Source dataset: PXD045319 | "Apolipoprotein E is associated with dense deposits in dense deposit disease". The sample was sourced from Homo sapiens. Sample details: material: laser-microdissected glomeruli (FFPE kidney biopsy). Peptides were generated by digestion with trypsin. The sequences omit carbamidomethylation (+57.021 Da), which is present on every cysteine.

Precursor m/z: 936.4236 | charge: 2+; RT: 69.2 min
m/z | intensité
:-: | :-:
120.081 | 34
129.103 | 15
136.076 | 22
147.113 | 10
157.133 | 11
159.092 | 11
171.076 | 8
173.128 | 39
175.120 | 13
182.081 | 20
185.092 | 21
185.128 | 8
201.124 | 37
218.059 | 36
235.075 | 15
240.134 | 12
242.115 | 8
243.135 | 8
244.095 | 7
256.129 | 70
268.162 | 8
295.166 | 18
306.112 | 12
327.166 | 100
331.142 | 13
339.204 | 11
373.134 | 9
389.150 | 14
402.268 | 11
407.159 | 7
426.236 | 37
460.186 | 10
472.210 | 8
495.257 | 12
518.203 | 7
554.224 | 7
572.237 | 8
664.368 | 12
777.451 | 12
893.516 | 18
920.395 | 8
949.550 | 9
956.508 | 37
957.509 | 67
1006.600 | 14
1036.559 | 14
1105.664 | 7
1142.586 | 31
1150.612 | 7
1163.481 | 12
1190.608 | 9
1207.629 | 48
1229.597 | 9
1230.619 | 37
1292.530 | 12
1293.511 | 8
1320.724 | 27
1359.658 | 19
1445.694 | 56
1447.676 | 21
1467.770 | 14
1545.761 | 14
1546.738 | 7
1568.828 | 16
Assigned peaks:
- y(1) +Y, 182.081
- y(2) +L, 295.166
- b(2) +GC, 218.059
- b(3) +I, 331.142
- b(4) +E, 460.186
- b(8), 920.395
- b(10) +NE, 1163.481
- b(11) +E, 1292.530
- Imm-Y, 136.076
Sequences that fit:
1) GCIEMDTLNEEVVSLY (0.90)
Elemental formula: C79H126N18O30S2 | Calculated monoisotopic mass: 1870.8329 Da | Mass error: -0.1 ppm | Protein match: Laminin subunit alpha-5 (LAMA5, O15230) | Location: 2898-2913 | Species: Homo sapiens | Precursor neutral mass: 1870.833 Da | Residues the ladder does not order: G1-C2, M5-L8, N9-E10, V12-S14